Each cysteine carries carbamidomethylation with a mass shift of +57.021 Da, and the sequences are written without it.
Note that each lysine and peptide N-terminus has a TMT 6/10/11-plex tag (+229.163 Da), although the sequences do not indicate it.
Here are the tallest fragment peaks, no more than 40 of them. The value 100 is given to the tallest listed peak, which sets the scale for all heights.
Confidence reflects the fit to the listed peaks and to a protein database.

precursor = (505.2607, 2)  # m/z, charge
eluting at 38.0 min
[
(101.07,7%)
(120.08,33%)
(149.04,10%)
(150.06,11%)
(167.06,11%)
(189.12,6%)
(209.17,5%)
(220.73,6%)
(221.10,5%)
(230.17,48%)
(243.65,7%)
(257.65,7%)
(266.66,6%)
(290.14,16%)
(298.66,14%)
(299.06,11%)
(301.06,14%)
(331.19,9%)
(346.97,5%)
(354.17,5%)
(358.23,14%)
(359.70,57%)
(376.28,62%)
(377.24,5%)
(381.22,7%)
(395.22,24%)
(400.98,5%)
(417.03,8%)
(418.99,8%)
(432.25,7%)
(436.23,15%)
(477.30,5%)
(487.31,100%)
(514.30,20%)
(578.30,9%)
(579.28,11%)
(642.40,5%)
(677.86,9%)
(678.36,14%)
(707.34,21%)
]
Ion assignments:
150.06,y1+ +M
221.10,y2+ +A
377.24,b1+ +F
514.30,b2+ +H
359.70,b4++ +FG
395.22,b5++ +A
120.08,F immonium
230.17,intact tag
Peptide candidates:
  FHFGAAM | 0.95
Chemical formula: C45[13C]4H69N10[15N]O10S
Theoretical neutral mass: 1008.5054 Da
Intensity explained: 32%
Protein match: Carboxymuconolactone decarboxylase (DQK91_16445, A0A6P1ZD54)
Location: 198-204
Neutral mass: 1008.507 Da
Peptide ends: one end was not made by the enzyme
Residues whose order the peaks leave open: F3-G4

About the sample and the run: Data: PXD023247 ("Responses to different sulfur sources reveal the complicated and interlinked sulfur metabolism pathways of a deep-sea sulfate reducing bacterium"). The analysed material came from Oceanidesulfovibrio marinus. Sample details: run type: fraction series; strain: CS1; material: cells. Enzyme used for proteolysis: trypsin. Setup: Q Exactive Plus, HCD.